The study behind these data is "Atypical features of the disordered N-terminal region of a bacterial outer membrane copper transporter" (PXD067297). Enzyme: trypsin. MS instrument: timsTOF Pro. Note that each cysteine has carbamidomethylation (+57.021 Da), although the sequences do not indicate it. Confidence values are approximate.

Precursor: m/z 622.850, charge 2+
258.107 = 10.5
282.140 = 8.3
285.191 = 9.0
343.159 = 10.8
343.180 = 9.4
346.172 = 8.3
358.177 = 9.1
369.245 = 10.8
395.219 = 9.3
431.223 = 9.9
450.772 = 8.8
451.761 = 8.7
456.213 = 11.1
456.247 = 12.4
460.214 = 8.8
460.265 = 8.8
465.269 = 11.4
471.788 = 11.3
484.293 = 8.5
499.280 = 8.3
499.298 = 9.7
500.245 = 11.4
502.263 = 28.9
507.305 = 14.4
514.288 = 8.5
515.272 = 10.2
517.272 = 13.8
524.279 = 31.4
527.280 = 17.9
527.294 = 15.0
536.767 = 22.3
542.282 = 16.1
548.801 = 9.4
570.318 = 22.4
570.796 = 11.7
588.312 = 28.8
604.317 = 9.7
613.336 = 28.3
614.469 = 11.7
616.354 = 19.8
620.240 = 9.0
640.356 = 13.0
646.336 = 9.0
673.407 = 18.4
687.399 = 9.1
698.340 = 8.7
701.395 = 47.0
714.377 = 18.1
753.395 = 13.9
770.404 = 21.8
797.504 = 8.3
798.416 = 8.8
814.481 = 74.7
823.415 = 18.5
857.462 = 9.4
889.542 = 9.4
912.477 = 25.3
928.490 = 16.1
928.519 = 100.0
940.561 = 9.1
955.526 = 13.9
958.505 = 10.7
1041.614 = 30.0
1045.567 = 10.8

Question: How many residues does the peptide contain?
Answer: The peptide has 12 residues.

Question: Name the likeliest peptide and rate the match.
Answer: KAPGYAILNLNA - 0.99

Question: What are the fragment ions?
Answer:
  431.22 y4
  456.25 b9-NH3++
  500.25 b5-NH3
  502.26 internal-PGYAI
  517.27 b5
  527.28 y5-NH3
  588.31 b6
  640.36 y6-NH3
  701.40 b7
  814.48 b8
  928.52 b9
  1041.61 b10
  1045.57 y10

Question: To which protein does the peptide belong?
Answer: TonB dependent receptor (CCNA_03615, A0A0H3CDK2), residues 620 to 631.

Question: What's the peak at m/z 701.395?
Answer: The ion b7 accounts for m/z 701.395: the first 7 residues (KAPGYAI), charge 1+.

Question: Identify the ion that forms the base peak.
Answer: m/z 928.519: b9, the first 9 residues (KAPGYAILN), charge 1+.

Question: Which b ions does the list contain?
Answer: b5, b6, b7, b8, b9 and b10.